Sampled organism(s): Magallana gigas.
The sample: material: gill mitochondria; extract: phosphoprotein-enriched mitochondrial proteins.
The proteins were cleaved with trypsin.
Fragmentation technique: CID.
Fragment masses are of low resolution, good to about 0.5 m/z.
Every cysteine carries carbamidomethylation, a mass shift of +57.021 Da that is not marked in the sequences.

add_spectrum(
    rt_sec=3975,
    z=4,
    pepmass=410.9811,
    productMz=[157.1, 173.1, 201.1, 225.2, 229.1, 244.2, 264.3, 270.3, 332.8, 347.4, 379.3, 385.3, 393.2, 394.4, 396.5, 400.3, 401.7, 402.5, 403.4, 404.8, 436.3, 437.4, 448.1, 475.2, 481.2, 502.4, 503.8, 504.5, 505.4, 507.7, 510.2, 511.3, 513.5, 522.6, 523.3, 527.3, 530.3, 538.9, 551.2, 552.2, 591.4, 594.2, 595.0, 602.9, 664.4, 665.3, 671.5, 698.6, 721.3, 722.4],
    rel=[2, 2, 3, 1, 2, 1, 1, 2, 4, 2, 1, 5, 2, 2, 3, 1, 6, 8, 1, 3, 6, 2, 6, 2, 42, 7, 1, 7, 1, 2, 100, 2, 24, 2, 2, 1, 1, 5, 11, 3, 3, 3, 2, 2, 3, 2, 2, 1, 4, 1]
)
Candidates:
1. LSVHQFKPEDITVK [firm]
Modified residues: none
Chemical formula: C75H121N19O22
Calculated monoisotopic mass: 1639.8934 Da
Intensity explained: 53%
Bond coverage: 6 of 13
Observed mass: 1639.895 Da
Stretches of unproven order: F6-D10, I11-K14
Annotated peaks:
b2 201.1
y12 3+ 481.2
y13 3+ 510.2
y9 2+ 538.9
b10 2+ 591.4
y10 2+ 602.9
y11 2+ 671.5